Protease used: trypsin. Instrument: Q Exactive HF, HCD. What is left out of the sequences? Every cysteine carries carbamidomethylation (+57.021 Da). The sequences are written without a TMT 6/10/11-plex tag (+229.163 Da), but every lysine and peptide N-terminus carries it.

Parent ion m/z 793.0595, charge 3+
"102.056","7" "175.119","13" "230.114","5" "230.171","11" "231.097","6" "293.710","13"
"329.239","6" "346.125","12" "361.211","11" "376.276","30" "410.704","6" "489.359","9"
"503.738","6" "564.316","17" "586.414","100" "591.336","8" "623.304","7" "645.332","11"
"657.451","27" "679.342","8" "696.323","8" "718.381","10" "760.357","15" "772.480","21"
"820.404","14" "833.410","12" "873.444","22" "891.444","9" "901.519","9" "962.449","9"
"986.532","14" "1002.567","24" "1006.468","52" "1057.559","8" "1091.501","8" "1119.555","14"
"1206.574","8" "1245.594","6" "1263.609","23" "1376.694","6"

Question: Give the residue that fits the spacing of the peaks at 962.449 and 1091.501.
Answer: It works out to 129.052, which fits glutamate (E) (residue mass 129.043).

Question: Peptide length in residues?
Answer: Residue count: 19.

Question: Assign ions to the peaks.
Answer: y1 +R at 175.119, y6 at 645.332, y7 +D at 760.357, y8 +I at 873.444, y9 +I at 986.532, y10 +A at 1057.559, b1 +M at 361.211, b4 +PPY at 718.381, b5 +D at 833.410, b6 +E at 962.449, b7 +E at 1091.501, Imm-E at 102.056, cleaved tag at 230.171

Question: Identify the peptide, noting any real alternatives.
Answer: MPPYDEETQAIIDAAQEAR 99%

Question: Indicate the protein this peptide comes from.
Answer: Glucosidase 2 subunit beta (Prkcsh, F7EM53), residues 353 to 371.